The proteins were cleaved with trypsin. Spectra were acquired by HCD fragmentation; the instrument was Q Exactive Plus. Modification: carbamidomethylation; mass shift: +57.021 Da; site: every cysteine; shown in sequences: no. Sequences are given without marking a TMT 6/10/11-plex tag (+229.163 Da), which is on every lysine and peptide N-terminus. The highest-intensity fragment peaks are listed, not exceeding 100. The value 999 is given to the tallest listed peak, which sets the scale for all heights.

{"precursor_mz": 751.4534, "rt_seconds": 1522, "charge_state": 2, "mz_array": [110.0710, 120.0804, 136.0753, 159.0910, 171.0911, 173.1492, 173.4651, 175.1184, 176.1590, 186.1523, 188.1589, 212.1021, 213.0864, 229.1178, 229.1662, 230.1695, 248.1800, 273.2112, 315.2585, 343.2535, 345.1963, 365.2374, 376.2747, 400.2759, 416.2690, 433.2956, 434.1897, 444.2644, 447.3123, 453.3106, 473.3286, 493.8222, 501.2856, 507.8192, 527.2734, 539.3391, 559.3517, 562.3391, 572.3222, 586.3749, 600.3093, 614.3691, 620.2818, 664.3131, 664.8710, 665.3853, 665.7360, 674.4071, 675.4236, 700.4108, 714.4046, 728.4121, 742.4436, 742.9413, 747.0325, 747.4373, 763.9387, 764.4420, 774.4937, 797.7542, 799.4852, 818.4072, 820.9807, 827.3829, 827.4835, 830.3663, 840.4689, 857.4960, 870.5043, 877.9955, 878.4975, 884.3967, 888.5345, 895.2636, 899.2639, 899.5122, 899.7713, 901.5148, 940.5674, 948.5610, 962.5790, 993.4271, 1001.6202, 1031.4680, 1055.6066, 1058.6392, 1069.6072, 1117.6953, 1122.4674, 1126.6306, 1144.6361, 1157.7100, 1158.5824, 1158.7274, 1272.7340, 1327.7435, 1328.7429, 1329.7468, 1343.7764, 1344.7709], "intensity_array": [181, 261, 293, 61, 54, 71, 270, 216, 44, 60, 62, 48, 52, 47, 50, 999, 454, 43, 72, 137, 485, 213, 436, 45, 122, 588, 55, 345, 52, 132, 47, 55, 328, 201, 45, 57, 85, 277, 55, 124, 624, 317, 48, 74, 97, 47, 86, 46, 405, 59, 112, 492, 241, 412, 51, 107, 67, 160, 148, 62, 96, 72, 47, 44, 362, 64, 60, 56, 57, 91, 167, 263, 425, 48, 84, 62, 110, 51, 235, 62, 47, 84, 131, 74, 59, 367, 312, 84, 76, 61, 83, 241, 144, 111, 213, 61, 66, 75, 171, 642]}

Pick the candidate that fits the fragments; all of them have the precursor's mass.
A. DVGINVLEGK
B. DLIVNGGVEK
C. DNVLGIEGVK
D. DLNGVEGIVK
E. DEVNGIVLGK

A, i.e. DVGINVLEGK.

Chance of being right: 99%
Peak labels:
230.17: tag ion
433.30: y(2)
728.41: b(5)
345.20: b(1)
376.27: y(1)
888.53: y(6)
742.94: parent-NH3^2+
675.42: y(4)
1058.64: y(8)
827.48: b(6)
444.26: b(2)
501.29: b(3)
614.37: b(4)
1069.61: b(8)
562.34: y(3)
742.44: parent-H2O^2+
1157.71: y(9)
940.57: b(7)
774.49: y(5)
1001.62: y(7)
586.37: a(4)
416.27: a(2)
799.49: a(6)
1126.63: b(9)